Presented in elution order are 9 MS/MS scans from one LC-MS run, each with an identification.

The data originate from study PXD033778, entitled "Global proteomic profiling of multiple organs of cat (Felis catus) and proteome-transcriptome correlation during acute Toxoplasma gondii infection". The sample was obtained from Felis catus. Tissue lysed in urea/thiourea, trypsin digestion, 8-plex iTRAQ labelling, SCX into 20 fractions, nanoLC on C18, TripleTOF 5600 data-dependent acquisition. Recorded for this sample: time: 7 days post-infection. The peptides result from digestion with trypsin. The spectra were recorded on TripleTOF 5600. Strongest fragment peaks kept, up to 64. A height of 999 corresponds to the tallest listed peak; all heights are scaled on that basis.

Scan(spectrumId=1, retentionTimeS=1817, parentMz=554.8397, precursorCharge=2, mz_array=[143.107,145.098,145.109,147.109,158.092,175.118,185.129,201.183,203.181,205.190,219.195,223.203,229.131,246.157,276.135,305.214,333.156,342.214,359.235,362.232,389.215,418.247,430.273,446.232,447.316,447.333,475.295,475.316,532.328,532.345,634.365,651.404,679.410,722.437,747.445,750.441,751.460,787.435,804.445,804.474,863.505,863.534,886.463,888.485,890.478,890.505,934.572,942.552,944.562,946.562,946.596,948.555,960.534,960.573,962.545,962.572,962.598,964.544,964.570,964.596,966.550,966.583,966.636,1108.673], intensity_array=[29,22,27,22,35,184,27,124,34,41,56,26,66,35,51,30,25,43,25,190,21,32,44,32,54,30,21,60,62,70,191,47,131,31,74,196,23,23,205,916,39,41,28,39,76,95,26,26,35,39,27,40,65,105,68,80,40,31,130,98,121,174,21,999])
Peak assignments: y1 at 175.12 | y2 at 246.16 | y3 at 359.24 | y4 at 430.27 | y6 at 634.37 | y7 at 747.45 | b1 at 362.23 | b2 at 475.32 | b3 at 532.35 | b4 at 679.41 | b5 at 750.44 | b6 at 863.53 | b7 at 934.57 | y1-17 at 158.09 | y2-17 at 229.13 | y3-17 at 342.21 | a2 at 447.32 | prec at 1108.67 | int(GFA) at 276.14 | int(IGFA) at 389.22 | cleaved tag at 305.21
Peptide call: (itraq8)-GIGFAIAR
Estimated probability: 99%
Explained intensity: 44%

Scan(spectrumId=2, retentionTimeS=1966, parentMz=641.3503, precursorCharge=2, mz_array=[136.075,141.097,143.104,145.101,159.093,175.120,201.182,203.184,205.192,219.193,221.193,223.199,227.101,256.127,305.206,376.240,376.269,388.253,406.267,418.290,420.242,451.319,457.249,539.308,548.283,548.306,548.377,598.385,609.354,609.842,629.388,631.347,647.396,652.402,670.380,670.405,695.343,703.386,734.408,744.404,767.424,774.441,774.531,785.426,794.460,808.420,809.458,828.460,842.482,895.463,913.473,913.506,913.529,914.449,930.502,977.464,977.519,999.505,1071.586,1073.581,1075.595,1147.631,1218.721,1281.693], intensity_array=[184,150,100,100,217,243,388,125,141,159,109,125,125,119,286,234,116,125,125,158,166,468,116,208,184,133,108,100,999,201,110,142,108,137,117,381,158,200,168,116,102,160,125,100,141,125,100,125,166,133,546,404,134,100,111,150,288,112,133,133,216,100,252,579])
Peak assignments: y1 at 175.12 | y5 at 734.41 | b3 at 548.31 | b4 at 695.34 | b5 at 808.42 | y3-17 at 457.25 | y5-64 at 670.41 | b6-64 at 930.50 | prec-64^2 at 609.35 | imm(W) at 159.09
Peptide call: (itraq8)-AGDM(ox)LWLR
Estimated probability: 90%
Explained intensity: 22% | Source protein: PH domain-containing protein (FERMT3, A0ABI8AMF2) | Protein positions: 243-250

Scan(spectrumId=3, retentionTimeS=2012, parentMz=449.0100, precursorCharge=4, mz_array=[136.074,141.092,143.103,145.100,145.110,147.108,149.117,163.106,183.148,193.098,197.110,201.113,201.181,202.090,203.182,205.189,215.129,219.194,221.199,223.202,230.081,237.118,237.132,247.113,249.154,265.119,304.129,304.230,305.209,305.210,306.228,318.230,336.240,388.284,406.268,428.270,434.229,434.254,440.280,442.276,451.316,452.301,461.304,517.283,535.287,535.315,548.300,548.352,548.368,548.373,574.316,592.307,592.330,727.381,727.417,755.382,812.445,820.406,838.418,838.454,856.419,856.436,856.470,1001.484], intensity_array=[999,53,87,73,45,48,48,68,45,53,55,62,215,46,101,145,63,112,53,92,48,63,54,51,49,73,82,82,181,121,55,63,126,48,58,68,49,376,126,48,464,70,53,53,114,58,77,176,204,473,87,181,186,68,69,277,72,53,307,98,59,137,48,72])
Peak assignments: y1 at 451.32 | y2 at 548.37 | b1 at 434.25 | b3 at 592.33 | b4 at 755.38 | b5 at 856.44 | b2-18 at 517.28 | b3-18 at 574.32 | b5-18 at 838.42 | b6-18 at 1001.48 | a1 at 406.27 | int(YT) at 265.12 | imm(Y) at 136.07 | cleaved tag at 305.21
Peptide call: (itraq8)-ETGYTYILPK(itraq8)
Estimated probability: 99%
Explained intensity: 48% | Source protein: MPN domain-containing protein (PRPF8, A0ABI8AJX8) | Protein positions: 2134-2143

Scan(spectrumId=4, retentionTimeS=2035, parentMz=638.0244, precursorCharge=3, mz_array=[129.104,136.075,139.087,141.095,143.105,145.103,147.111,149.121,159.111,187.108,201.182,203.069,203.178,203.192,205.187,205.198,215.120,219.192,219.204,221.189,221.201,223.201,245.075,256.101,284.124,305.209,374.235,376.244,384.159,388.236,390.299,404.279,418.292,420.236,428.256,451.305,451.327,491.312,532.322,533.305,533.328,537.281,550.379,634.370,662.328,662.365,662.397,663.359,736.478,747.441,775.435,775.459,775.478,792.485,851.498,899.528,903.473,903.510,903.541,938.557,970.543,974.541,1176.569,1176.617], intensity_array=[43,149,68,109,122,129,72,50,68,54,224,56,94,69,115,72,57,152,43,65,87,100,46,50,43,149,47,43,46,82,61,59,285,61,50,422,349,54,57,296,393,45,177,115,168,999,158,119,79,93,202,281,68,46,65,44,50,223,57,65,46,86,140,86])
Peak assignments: y1 at 451.33 | y2 at 550.38 | y4 at 736.48 | y5 at 851.50 | y6 at 938.56 | b1 at 418.29 | b2 at 533.33 | b3 at 662.37 | b4 at 775.46 | b5 at 903.51 | b6 at 974.54 | b8 at 1176.62 | a1 at 390.30 | a3 at 634.37 | int(VS-28) at 159.11 | int(VS) at 187.11 | int(DE) at 245.08
Peptide call: (itraq8)-LDELQASDVSVK(itraq8)
Estimated probability: 90%
Explained intensity: 43% | Source protein: Nucleoprotein TPR (TPR, A0ABI7WAT2) | Protein positions: 302-313

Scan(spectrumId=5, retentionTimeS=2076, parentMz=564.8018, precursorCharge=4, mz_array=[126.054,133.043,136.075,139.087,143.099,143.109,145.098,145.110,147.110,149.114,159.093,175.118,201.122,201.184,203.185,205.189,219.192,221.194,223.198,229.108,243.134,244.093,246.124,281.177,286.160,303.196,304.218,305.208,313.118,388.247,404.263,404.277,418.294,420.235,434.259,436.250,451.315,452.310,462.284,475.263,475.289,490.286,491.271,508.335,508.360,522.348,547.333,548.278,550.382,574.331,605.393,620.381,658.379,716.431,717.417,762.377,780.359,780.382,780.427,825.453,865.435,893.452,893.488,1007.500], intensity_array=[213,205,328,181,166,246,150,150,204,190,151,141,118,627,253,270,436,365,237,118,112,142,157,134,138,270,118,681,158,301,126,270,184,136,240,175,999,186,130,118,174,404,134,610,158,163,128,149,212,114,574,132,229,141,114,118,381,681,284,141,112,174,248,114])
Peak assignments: y1 at 451.32 | y2 at 508.34 | y3 at 605.39 | y3^2 at 303.20 | b4 at 780.38 | b5 at 893.45 | b6 at 1007.50 | y4-18 at 716.43 | y4-17 at 717.42 | b2-18 at 548.28 | b4-18 at 762.38 | imm(C(cam)) at 133.04 | cleaved tag at 305.21
Peptide call: (itraq8)-TC(cam)VDINEC(cam)LLEPGK(itraq8)
Estimated probability: 90%
Explained intensity: 32% | Source protein: Fibrillin 1 (FBN1, A0ABI7XLN5) | Protein positions: 1970-1983

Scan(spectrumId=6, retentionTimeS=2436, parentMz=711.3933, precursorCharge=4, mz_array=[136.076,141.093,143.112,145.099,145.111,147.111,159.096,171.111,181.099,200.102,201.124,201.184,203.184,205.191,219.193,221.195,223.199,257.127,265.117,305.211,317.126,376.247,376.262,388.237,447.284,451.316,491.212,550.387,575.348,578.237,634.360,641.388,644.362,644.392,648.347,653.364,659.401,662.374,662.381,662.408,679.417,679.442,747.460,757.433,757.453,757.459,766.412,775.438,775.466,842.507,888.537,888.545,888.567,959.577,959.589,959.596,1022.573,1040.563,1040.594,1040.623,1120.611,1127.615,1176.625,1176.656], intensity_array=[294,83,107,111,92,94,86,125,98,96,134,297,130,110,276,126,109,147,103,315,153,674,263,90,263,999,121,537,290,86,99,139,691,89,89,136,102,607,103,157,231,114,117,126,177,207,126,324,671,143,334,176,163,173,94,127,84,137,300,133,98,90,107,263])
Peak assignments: y1 at 451.32 | y2 at 550.39 | y3 at 679.42 | y4 at 842.51 | y6 at 1040.59 | y7 at 1127.62 | b1 at 376.25 | b2 at 447.28 | b3 at 575.35 | b4 at 662.37 | b5 at 775.47 | b6 at 888.55 | b7 at 959.58 | b9 at 1176.63 | y3-17 at 662.41 | y6-18 at 1022.57 | y12-18^2 at 775.44 | b4-18 at 644.36 | b5-18 at 757.45 | a5 at 747.46 | int(VA) at 171.11 | int(AQ) at 200.10 | int(SL) at 201.12 | int(TY) at 265.12 | int(C(cam)GV) at 317.13 | int(PTYE) at 491.21 | imm(Y) at 136.08 | cleaved tag at 305.21
Peptide call: (itraq8)-AAQSLLAC(cam)GVAQGALSPTYEVK(itraq8)
Estimated probability: 99%
Explained intensity: 62% | Source protein: Peptidoglycan-recognition protein (PGLYRP1, A0ABI8A6V3) | Protein positions: 148-169

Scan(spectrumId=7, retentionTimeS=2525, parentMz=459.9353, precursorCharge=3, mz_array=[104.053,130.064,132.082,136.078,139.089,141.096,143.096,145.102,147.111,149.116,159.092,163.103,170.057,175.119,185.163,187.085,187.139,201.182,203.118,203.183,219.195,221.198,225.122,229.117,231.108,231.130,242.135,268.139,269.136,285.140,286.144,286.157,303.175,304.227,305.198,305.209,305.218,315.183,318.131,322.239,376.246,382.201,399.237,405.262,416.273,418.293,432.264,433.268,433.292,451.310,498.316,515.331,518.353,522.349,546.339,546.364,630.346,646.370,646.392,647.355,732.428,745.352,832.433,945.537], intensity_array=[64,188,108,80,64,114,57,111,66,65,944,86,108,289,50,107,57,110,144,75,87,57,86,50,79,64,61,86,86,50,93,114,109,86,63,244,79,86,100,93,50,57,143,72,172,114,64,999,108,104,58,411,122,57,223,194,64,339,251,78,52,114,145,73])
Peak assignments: y1 at 175.12 | y2 at 303.18 | y4 at 515.33 | y5 at 646.37 | y7 at 945.54 | b1 at 433.27 | b2 at 546.36 | b3 at 732.43 | y3-17 at 399.24 | a2 at 518.35 | imm(M) at 104.05 | imm(W) at 159.09
Peptide call: (itraq8)-QLWMVLQR
Estimated probability: 99%
Explained intensity: 43% | Source protein: Exocyst complex component 3 (EXOC3, A0ABI7VQD9) | Protein positions: 190-197

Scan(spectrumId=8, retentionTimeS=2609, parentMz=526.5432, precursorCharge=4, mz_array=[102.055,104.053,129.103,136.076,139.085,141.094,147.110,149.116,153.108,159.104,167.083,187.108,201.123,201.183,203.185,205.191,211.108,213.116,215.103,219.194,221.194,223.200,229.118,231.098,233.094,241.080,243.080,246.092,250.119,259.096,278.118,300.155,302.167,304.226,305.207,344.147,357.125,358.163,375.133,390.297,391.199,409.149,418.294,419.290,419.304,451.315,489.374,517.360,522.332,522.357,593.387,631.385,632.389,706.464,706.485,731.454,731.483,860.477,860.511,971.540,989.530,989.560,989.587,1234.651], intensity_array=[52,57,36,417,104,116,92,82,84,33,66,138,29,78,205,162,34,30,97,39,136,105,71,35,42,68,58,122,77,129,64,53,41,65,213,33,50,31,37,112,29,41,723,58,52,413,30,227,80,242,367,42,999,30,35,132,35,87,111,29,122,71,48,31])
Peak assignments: y1 at 451.32 | y2 at 522.36 | y3 at 593.39 | y4 at 706.49 | b1 at 418.29 | b2 at 517.36 | b3 at 632.39 | b4 at 731.45 | b5 at 860.51 | b6 at 989.56 | b8 at 1234.65 | b6-18 at 971.54 | a1 at 390.30 | a2 at 489.37 | int(VD-28) at 187.11 | int(VE-28) at 201.12 | int(VE-18) at 211.11 | int(VD) at 215.10 | int(VE) at 229.12 | int(EMN) at 375.13 | int(NYL) at 391.20 | int(MNY) at 409.15 | imm(E) at 102.06 | imm(M) at 104.05 | imm(Y) at 136.08
Peptide call: (itraq8)-LVDVEEMNYLAAK(itraq8)
Estimated probability: 99%
Explained intensity: 60% | Source protein: Long-chain-fatty-acid--CoA ligase (ACSL1, A0ABI7X0R7) | Protein positions: 517-529

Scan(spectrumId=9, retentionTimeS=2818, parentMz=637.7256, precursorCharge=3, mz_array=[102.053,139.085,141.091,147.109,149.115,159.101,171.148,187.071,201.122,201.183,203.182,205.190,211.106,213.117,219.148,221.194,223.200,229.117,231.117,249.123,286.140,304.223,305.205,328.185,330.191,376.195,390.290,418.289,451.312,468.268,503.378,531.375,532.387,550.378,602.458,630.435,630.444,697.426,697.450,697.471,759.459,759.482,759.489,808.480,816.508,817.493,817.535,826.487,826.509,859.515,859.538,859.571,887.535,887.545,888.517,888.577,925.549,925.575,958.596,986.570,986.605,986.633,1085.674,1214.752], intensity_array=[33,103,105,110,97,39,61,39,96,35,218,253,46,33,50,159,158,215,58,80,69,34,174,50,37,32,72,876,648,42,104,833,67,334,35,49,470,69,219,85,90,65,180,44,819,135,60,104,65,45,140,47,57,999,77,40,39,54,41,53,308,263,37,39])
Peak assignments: y1 at 451.31 | y2 at 550.38 | y3 at 697.45 | y4 at 826.49 | y5 at 925.58 | b1 at 418.29 | b2 at 531.38 | b3 at 630.44 | b4 at 759.49 | b5 at 816.51 | b6 at 887.55 | b7 at 986.61 | b8 at 1085.67 | y4-18 at 808.48 | a2 at 503.38 | a3 at 602.46 | int(EG) at 187.07 | int(VE-28) at 201.12 | int(VE-18) at 211.11 | int(VE) at 229.12 | int(VVE) at 328.19 | imm(E) at 102.05
Peptide call: (itraq8)-LIVEGAVVEFVK(itraq8)
Estimated probability: 99%
Explained intensity: 65% | Source protein: Titin (TTN, A0ABI8A553) | Protein positions: 2251-2262